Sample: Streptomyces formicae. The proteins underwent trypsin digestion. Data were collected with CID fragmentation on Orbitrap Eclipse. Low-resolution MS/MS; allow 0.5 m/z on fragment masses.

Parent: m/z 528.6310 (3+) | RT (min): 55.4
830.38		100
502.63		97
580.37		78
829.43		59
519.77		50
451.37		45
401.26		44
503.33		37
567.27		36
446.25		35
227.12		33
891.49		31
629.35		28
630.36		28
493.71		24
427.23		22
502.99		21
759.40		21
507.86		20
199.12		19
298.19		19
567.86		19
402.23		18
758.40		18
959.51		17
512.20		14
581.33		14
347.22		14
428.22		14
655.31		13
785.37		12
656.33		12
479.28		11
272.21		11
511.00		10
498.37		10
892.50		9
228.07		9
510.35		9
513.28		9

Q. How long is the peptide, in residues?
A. Its length is 9 residues.

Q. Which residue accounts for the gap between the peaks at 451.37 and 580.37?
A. The match is glutamate (E): gap 129.00, residue mass 129.04.

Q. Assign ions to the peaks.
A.
- y_3++, 347.22
- b_6++, 446.25
- y_1, 451.37
- b_7++, 502.63
- y_6++, 512.20
- b_8++, 567.27
- y_2, 580.37
- y_2 isotope, 581.33
- b_6, 891.49
- b_6 isotope, 892.50

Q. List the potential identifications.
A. (+304.21)-ADAEAEIEK(+304.21), firm

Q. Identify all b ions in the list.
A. b6, b7 and b8.

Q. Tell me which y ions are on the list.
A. y1, y2, y3 and y6.

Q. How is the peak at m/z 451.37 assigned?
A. m/z 451.37, ion y_1, the last residue (K), charge 1+.

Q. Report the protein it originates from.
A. Inorganic pyrophosphatase (ppa, A0A291QDA3), residues 144 to 152.